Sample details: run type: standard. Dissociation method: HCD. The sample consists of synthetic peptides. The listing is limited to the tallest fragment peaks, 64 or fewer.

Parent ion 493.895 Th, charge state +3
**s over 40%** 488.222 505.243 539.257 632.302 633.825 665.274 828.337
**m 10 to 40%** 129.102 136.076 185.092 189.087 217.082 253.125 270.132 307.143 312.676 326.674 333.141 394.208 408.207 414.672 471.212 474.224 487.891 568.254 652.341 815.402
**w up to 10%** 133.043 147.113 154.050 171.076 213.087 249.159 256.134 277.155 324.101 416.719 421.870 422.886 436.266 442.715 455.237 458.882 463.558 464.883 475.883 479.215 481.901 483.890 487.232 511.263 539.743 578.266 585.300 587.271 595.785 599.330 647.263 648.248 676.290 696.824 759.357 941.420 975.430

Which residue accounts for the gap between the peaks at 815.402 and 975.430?
Taking the difference yields 160.028, in agreement with cysteine (C) with carbamidomethylation, residue mass 160.031.

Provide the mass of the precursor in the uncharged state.
Multiplying (m/z − 1.00728) by 3 gives a neutral mass of 1478.663 Da.

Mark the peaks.
m/z 147.113: y(1) +K
m/z 307.143: y(2) +C[Carbamidomethyl]
m/z 505.243: y(4) +PT
m/z 253.125: y(4)²⁺
m/z 665.274: y(5) +C[Carbamidomethyl]
m/z 333.141: y(5)²⁺
m/z 828.337: y(6) +Y
m/z 414.672: y(6)²⁺
m/z 941.420: y(7) +L
m/z 471.212: y(7)²⁺
m/z 539.743: y(8)²⁺ +H
m/z 568.254: y(9)²⁺ +G
m/z 632.302: y(10)²⁺ +K
m/z 421.870: y(10)³⁺
m/z 696.824: y(11)²⁺ +E
m/z 464.883: y(11)³⁺
m/z 217.082: b(2) +SE
m/z 539.257: b(5) +KGH
m/z 270.132: b(5)²⁺
m/z 652.341: b(6) +L
m/z 326.674: b(6)²⁺
m/z 815.402: b(7) +Y
m/z 408.207: b(7)²⁺
m/z 975.430: b(8) +C[Carbamidomethyl]
m/z 488.222: b(8)²⁺
m/z 587.271: b(10)²⁺ +PT
m/z 129.102: y(1)-H2O
m/z 487.232: y(4)-H2O
m/z 647.263: y(5)-H2O
m/z 648.248: y(5)-NH3
m/z 479.215: b(8)-H2O²⁺
m/z 578.266: b(10)-H2O²⁺
m/z 189.087: a(2)
m/z 511.263: a(5)
m/z 487.891: prec-H2O³⁺
m/z 249.159: LY-CO internal
m/z 277.155: LY internal
m/z 324.101: YC[Carbamidomethyl] internal
m/z 436.266: KGHL internal
m/z 133.043: C(cam) immonium
m/z 136.076: Y immonium

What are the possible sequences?
SEKGHLYC[Carbamidomethyl]PTC[Carbamidomethyl]K (99%)